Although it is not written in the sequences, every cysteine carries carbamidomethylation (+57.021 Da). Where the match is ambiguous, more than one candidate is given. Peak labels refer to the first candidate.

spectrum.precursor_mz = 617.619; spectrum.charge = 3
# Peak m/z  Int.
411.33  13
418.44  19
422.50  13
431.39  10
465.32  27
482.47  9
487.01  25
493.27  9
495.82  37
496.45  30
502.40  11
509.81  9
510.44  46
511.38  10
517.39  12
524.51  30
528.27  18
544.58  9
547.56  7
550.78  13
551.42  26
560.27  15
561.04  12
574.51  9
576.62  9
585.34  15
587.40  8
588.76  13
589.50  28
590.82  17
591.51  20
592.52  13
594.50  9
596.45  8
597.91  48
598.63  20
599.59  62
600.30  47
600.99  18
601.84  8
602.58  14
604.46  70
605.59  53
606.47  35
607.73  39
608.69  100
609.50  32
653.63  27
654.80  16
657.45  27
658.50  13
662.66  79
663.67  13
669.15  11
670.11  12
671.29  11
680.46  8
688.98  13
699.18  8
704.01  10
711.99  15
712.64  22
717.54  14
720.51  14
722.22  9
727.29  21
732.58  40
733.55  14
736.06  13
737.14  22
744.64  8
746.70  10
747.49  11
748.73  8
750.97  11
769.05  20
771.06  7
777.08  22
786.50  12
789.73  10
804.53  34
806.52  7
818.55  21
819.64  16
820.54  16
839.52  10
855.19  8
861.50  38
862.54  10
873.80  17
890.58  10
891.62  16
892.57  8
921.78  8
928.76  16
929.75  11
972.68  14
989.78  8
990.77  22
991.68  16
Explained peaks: 547.56: y4, 604.46: y5, 732.58: y6, 861.50: y7, 524.51: y9²⁺, 597.91: y10²⁺, 662.66: y11²⁺, 711.99: y12²⁺, 657.45: b6, 804.53: b7, 891.62: b8, 495.82: b9²⁺, 717.54: b13²⁺, 587.40: y5-NH3, 411.33: b4-H2O, 786.50: b7-H2O, 658.50: b6+i, 733.55: y6+i, 862.54: y7+i, 892.57: b8+i
Leading candidate: EGEIVEFSVEQGEDQR, confident, 99%
Elemental formula: C77H119N21O32
Matched intensity: 27%
Backbone bonds with an ion: 10 of 15
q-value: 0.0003
Organism: Selaginella moellendorffii
Observed mass: 1849.835 Da
Residues the ladder does not order: E1-I4, D14-R16

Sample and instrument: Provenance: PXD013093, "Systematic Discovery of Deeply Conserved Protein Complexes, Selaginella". Species: Selaginella moellendorffii. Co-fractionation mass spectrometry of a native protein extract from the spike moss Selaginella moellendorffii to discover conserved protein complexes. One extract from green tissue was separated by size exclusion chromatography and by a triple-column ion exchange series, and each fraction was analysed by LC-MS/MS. Experimental condition: run type: fraction series; material: green tissue; extract: native protein extract, size exclusion chromatography; fraction: SEC fraction 30. The protease used was trypsin. The instrument used was Orbitrap Fusion Lumos. MS2 resolution: low (0.5 m/z tolerance).